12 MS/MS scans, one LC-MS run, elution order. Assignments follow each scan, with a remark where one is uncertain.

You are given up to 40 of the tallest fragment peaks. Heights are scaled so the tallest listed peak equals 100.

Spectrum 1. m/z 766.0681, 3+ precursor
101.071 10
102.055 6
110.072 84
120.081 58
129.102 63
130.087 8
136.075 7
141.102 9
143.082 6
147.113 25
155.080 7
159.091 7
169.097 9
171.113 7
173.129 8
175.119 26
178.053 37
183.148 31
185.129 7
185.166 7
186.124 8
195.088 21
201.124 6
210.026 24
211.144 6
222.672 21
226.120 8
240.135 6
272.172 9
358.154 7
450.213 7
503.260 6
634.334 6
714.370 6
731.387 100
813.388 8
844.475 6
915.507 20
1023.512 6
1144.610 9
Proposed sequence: HGYEKPTPIQTQAIPAIMSGR isolated at M+1
Match probability: 90%
Theoretical neutral mass: 2294.1841 Da | Residues the ladder does not order: H1-G2, E4-T7, P8-Q10, T11-Q12, A16-I17, M18-G20
Labelled peaks: {"101.071": "imm Q", "102.055": "imm E", "110.072": "imm H", "136.075": "imm Y", "141.102": "internal-PA-CO", "169.097": "internal-PA", "175.119": "y1+", "183.148": "internal-PI-CO", "185.129": "internal-AI", "195.088": "b2+", "211.144": "internal-PI", "358.154": "b3+", "450.213": "y4+", "503.260": "b9-H2O++", "634.334": "y6+", "731.387": "y7+", "813.388": "b7+", "844.475": "y8+", "915.507": "y9+", "1144.610": "y11+"}

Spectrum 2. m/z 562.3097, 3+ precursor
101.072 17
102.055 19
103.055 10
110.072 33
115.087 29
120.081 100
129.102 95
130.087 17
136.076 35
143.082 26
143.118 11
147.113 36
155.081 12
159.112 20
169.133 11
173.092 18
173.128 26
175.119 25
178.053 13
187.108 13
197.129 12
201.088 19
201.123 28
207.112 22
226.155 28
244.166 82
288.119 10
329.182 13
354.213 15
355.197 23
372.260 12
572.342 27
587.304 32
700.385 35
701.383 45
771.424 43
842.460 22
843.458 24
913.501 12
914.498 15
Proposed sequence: KEITDIAAAAESLQPK
Match probability: 99%
Theoretical neutral mass: 1683.9043 Da | Residues the ladder does not order: K1-D5, S12-Q14
Labelled peaks: {"101.072": "imm Q", "102.055": "imm E", "129.102": "y1-H2O+", "130.087": "y1-NH3+", "147.113": "y1+", "226.155": "y2-H2O+", "244.166": "y2+", "288.119": "internal-AES", "329.182": "internal-SLQ", "354.213": "y3-H2O+", "355.197": "y3-NH3+", "572.342": "y5+", "587.304": "b5+", "700.385": "b6+", "701.383": "y6+", "771.424": "b7+", "842.460": "b8+", "843.458": "y8+", "913.501": "b9+", "914.498": "y9+"}

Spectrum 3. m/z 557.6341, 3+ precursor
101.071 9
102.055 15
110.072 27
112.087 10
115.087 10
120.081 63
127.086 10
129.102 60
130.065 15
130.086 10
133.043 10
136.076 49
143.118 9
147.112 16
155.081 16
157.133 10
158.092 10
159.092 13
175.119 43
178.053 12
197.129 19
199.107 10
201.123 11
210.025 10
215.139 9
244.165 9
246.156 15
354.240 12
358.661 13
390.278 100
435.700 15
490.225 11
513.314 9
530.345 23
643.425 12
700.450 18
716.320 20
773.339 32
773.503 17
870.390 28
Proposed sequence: RLFLLGTPGPEDEAR
Match probability: 99%
Theoretical neutral mass: 1669.8788 Da | Residues the ladder does not order: R1-L4, P10-E11, D12-E13
Labelled peaks: {"102.055": "imm E", "112.087": "imm R-NH3", "120.081": "imm F", "127.086": "b2-NH3++", "158.092": "y1-NH3+", "175.119": "y1+", "246.156": "y2+", "358.661": "y6++", "435.700": "y8++", "490.225": "y4+", "513.314": "b4-NH3+", "530.345": "b4+", "643.425": "b5+", "700.450": "b6+", "716.320": "y6+", "773.339": "y7+", "870.390": "y8+"}

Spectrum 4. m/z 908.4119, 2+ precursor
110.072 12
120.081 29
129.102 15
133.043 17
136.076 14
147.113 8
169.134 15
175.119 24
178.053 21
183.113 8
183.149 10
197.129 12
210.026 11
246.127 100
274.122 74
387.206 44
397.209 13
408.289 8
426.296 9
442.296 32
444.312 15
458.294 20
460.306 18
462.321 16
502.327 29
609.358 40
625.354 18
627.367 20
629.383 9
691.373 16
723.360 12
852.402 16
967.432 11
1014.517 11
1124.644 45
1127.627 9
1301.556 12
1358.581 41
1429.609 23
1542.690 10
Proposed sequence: C(cam)LLAGGGGYDEFC(cam)AAVR
Match probability: 99%
Theoretical neutral mass: 1814.8080 Da | Residues the ladder does not order: C1-L2, G6-Y9, F12-V16
Labelled peaks: {"120.081": "imm F", "133.043": "a1+", "136.076": "imm Y", "175.119": "y1+", "246.127": "a2+", "274.122": "b2+", "387.206": "b3+", "723.360": "y6+", "852.402": "y7+", "967.432": "y8+", "1301.556": "y12+", "1358.581": "y13+", "1429.609": "y14+", "1542.690": "y15+"}

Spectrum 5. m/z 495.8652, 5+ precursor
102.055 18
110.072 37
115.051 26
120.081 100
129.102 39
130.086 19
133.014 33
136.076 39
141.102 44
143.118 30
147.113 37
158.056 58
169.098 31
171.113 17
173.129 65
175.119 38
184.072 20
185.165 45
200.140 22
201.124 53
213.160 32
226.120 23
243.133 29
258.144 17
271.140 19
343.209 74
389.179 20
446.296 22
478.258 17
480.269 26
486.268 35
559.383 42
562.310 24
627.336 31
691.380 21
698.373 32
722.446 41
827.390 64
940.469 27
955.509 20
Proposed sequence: IRDTPEDIVLEAPASGLAFHPAR
Match probability: 90%
Theoretical neutral mass: 2474.2918 Da | Residues the ladder does not order: I1-T4, P5-D7, V9-A12, P13-A14, S15-L17, P21-A22
Labelled peaks: {"102.055": "imm E", "110.072": "imm H", "120.081": "imm F", "175.119": "y1+", "258.144": "internal-SGL", "343.209": "y3+", "478.258": "y9++", "480.269": "y4+", "486.268": "b4+", "562.310": "y11++", "627.336": "y5+", "698.373": "y6+", "827.390": "b7+", "940.469": "b8+", "955.509": "y9+"}

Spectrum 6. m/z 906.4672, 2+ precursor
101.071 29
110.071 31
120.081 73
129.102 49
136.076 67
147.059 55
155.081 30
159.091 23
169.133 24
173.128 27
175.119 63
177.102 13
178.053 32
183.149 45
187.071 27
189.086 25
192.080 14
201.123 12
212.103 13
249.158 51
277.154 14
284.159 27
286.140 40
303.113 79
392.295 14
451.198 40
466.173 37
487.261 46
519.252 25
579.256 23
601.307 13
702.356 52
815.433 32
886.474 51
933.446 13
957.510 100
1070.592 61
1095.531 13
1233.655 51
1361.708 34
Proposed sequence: (carb)-YIMQYIAAITNPSQR
Match probability: 90%
Theoretical neutral mass: 1810.9036 Da | Residues the ladder does not order: Y1-M3, P12-Q14
Labelled peaks: {"101.071": "imm Q", "136.076": "imm Y", "175.119": "y1+", "212.103": "internal-NP", "249.158": "internal-YI-CO", "277.154": "internal-YI", "451.198": "b3+", "487.261": "y4+", "579.256": "b4+", "601.307": "y5+", "702.356": "y6+", "815.433": "y7+", "886.474": "y8+", "957.510": "y9+", "1070.592": "y10+", "1233.655": "y11+", "1361.708": "y12+"}

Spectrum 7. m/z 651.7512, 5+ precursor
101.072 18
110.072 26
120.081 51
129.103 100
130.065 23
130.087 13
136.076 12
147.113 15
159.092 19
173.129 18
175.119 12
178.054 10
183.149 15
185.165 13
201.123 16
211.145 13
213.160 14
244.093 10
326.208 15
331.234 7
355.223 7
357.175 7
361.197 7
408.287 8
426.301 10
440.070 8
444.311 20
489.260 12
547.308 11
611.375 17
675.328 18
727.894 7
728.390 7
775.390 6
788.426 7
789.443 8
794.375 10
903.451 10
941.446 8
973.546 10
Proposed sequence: LKEVQMHSFPLQFTLHC(cam)ALLANKTDLAK isolated at M+1
Match probability: 60%
Labelled peaks: {"101.072": "imm Q", "110.072": "imm H", "120.081": "imm F", "129.103": "y1-H2O+", "130.087": "y1-NH3+", "147.113": "y1+", "201.123": "y2-NH3+", "331.234": "y3+", "357.175": "internal-EVQ", "547.308": "y5+", "727.894": "y13++", "728.390": "y13++ iso1", "789.443": "y7+"}

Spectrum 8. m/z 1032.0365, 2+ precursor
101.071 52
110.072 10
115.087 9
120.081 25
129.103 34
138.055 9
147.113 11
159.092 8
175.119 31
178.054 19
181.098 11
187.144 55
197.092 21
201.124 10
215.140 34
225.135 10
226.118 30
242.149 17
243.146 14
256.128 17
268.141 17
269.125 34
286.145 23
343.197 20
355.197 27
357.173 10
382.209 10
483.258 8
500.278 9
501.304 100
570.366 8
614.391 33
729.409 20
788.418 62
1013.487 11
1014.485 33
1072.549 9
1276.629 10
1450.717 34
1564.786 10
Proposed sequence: TLQR(cit)LSSGFDDIDLPSAVK
Match probability: 98%
Theoretical neutral mass: 2062.0583 Da | Residues the ladder does not order: T1-L2, G8-F9, D10-I12, P15-V18
Labelled peaks: {"101.071": "imm Q", "120.081": "imm F", "129.103": "y1-H2O+", "147.113": "y1+", "187.144": "a2+", "201.124": "internal-LS", "215.140": "b2+", "242.149": "internal-LQ", "256.128": "internal-PSA", "343.197": "b3+", "355.197": "internal-PSAV", "483.258": "b4-NH3+", "500.278": "b4+", "501.304": "y5+", "614.391": "y6+", "729.409": "y7+", "1072.549": "y10+", "1276.629": "y12+", "1450.717": "y14+"}

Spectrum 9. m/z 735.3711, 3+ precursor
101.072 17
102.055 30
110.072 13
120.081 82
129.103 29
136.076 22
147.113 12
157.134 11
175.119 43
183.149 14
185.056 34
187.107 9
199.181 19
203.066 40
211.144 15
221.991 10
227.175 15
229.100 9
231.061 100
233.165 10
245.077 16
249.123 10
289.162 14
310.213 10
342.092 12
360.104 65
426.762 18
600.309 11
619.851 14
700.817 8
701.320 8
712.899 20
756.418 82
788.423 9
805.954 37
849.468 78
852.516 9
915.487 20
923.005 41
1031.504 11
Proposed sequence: DDEFSVSSVLASDVIHATRR
Match probability: 90%
Theoretical neutral mass: 2203.0869 Da | Residues the ladder does not order: S8-V9, L10-D13, V14-R19
Labelled peaks: {"102.055": "imm E", "110.072": "imm H", "120.081": "imm F", "175.119": "y1+", "187.107": "internal-SV", "203.066": "a2+", "231.061": "b2+", "245.077": "internal-DE", "342.092": "b3-H2O+", "360.104": "b3+", "426.762": "y7++", "619.851": "y11++", "712.899": "y13++", "756.418": "y14++", "805.954": "y15++", "849.468": "y16++", "852.516": "y7+", "923.005": "y17++"}

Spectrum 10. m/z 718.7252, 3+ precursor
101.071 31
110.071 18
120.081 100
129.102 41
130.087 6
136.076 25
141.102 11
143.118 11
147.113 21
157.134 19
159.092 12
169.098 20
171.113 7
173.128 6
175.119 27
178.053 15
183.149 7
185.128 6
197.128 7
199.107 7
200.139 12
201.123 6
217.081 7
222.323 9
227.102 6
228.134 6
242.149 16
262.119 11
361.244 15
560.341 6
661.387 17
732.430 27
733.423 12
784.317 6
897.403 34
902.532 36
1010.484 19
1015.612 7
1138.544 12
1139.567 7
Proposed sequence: ALMNHC(cam)GLLQLGLATAQTLK isolated at M+1
Match probability: 90%
Theoretical neutral mass: 2152.1497 Da | Residues the ladder does not order: A1-L2, M3-G7, G12-L13, A16-Q17, T18-L19
Labelled peaks: {"101.071": "imm Q", "110.071": "imm H", "129.102": "y1-H2O+", "130.087": "y1-NH3+", "147.113": "y1+", "157.134": "a2+", "185.128": "b2+", "242.149": "internal-GLA", "361.244": "y3+", "560.341": "y5+", "661.387": "y6+", "732.430": "y7+", "784.317": "b7+", "897.403": "b8+", "902.532": "y9+", "1010.484": "b9+", "1015.612": "y10+", "1138.544": "b10+"}

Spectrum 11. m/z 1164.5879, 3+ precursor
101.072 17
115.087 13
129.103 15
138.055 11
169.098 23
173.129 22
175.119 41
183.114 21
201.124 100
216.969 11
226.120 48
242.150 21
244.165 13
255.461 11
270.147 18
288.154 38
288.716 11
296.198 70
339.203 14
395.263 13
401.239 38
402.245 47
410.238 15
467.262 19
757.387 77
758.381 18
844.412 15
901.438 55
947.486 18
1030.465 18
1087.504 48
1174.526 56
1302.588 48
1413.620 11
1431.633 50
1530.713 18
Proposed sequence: LSLSPALQDALHTFPQLQVEQSGEGSPEEGAVR isolated at M+1
Match probability: 90%
Theoretical neutral mass: 3489.7376 Da | Residues the ladder does not order: L1-S2, L3-S4, P5-Q18, P27-E29, G30-V32
Labelled peaks: {"101.072": "imm Q", "169.098": "internal-PA", "173.129": "a2+", "175.119": "y1+", "183.114": "b2-H2O+", "201.124": "b2+", "226.120": "internal-PQ", "242.150": "internal-LQ", "270.147": "internal-SLS-H2O", "288.154": "internal-SLS", "296.198": "b3-H2O+", "339.203": "internal-PQL", "401.239": "b4+", "402.245": "y4+", "410.238": "internal-PALQ", "467.262": "internal-PQLQ", "757.387": "y7+", "844.412": "y8+", "901.438": "y9+", "1030.465": "y10+", "1087.504": "y11+", "1174.526": "y12+", "1302.588": "y13+", "1413.620": "y14-H2O+", "1431.633": "y14+", "1530.713": "y15+"}

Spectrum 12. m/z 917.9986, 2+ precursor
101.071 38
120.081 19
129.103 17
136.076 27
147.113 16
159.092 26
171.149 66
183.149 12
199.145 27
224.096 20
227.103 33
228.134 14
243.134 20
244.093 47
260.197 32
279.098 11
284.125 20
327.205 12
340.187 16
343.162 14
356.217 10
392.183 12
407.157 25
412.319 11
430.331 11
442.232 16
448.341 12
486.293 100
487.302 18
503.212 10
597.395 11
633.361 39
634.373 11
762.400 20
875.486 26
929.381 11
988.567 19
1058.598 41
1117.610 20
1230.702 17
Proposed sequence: VVQDYLEILEFPELK
Match probability: 99%
Theoretical neutral mass: 1833.9764 Da | Residues the ladder does not order: P12-E13
Labelled peaks: {"101.071": "imm Q", "120.081": "imm F", "129.103": "y1-H2O+", "136.076": "imm Y", "147.113": "y1+", "171.149": "a2+", "199.145": "b2+", "227.103": "internal-PE", "228.134": "internal-VQ", "243.134": "internal-LE", "244.093": "internal-QD", "260.197": "y2+", "279.098": "internal-DY", "327.205": "b3+", "340.187": "internal-PEL", "343.162": "internal-VQD", "356.217": "internal-LEI", "392.183": "internal-DYL", "407.157": "internal-QDY", "442.232": "b4+", "486.293": "y4+", "503.212": "internal-EFPE", "633.361": "y5+", "762.400": "y6+", "875.486": "y7+", "988.567": "y8+", "1117.610": "y9+", "1230.702": "y10+"}

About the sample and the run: Species sampled: Homo sapiens. Sample details: material: colon tissue; method: LC-MS/MS, Q Exactive HF. Peptides were produced with trypsin as the protease. Fragmentation was carried out by HCD.